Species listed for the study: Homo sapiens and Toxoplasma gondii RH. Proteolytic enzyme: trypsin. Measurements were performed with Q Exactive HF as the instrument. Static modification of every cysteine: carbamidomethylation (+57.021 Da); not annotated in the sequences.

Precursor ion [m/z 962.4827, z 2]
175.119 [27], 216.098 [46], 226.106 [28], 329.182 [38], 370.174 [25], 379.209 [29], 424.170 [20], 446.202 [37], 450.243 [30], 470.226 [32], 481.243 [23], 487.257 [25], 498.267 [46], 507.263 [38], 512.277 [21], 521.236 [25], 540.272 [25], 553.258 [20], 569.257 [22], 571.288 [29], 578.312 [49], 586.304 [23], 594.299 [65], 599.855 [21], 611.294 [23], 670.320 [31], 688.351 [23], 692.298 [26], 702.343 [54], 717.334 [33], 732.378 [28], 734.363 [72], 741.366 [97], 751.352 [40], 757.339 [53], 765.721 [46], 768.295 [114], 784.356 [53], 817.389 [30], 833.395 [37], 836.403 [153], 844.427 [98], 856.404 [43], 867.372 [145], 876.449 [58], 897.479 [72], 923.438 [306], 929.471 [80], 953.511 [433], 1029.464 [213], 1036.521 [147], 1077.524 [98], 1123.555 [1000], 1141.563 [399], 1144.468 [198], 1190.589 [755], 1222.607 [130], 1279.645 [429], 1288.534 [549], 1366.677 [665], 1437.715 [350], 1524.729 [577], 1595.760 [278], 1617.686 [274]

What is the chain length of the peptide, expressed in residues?
20 residues in total.

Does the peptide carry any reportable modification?
None.

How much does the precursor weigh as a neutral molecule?
(m/z − 1.00728) × 2 = 1922.951 Da.

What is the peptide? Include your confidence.
TNLASASGVSLSNQGSAGFR
Confidence in the match: secure, 99%

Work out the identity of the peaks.
175.12 → y1
379.21 → y3
450.24 → y4
594.30 → y6
836.40 → y8
923.44 → y9
1036.52 → y10
1123.56 → y11
1222.61 → y12
1279.65 → y13
1366.68 → y14
1437.72 → y15
1524.73 → y16
1595.76 → y17
216.10 → b2
329.18 → b3
487.26 → b5
702.34 → b8
470.23 → b5-NH3
540.27 → b6-H2O

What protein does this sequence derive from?
Uncharacterized protein (TGVEG_228150, V5BB50, Toxoplasma gondii), residues 1082 to 1101 (shared; other genes: 1).

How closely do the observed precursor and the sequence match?
From the calculated m/z, 962.4796, an error of +3.2 ppm follows.

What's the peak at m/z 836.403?
m/z 836.403, ion y8, the last 8 residues (NQGSAGFR), charge 1+.